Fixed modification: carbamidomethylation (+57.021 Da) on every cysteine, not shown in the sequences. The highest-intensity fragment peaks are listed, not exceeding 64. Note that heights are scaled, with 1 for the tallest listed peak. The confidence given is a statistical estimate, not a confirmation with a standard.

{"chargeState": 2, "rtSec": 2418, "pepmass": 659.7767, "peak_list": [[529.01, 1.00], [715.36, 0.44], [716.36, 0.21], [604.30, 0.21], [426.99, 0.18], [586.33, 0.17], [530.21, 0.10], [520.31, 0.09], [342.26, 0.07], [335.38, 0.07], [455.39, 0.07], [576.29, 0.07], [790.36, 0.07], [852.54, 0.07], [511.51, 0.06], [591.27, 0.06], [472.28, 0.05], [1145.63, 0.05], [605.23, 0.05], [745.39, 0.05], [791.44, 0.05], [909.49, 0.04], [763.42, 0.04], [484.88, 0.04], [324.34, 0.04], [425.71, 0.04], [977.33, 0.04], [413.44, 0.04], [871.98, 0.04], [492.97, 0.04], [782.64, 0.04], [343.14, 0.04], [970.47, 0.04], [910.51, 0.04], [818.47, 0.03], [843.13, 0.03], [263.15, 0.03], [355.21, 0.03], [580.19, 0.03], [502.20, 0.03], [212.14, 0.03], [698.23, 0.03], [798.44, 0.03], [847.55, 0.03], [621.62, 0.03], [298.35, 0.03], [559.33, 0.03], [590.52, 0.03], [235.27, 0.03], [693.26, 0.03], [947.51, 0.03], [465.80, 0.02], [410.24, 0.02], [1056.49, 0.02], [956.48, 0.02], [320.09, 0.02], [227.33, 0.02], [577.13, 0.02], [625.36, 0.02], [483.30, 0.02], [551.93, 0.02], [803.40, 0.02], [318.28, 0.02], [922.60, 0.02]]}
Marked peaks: y3 (472.28), y5 (715.36), y6²⁺ (426.99), y7 (909.49), y8 (1056.49), y8²⁺ (529.01), b2 (263.15), b3 (410.24), b5 (604.30), b6 (790.36), b7 (847.55), a5 (576.29), a8 (956.48), b5-H2O or y9²⁺ (586.33), b5+i (605.23), y5+i (716.36)
Candidate sequences:
1) FDFGHWGHCR	90%
Chemical formula: C60H75N19O14S
Calculated mass: 1317.5462 Da
Explained intensity: 58%
Cleavages seen: 6 of 9
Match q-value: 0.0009

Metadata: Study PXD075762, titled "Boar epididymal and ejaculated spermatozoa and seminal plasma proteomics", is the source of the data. Derived from Sus scrofa domesticus. The sample: strain: Pietrain; material: ejaculated spermatozoa; health: mature fertile; fraction: gel band 16; extract: SDS extraction, SDS-PAGE in-gel tryptic digest. Digestion: trypsin. Instrument: LTQ Orbitrap Velos; fragmentation: CID. MS2 resolution: low (0.5 m/z tolerance).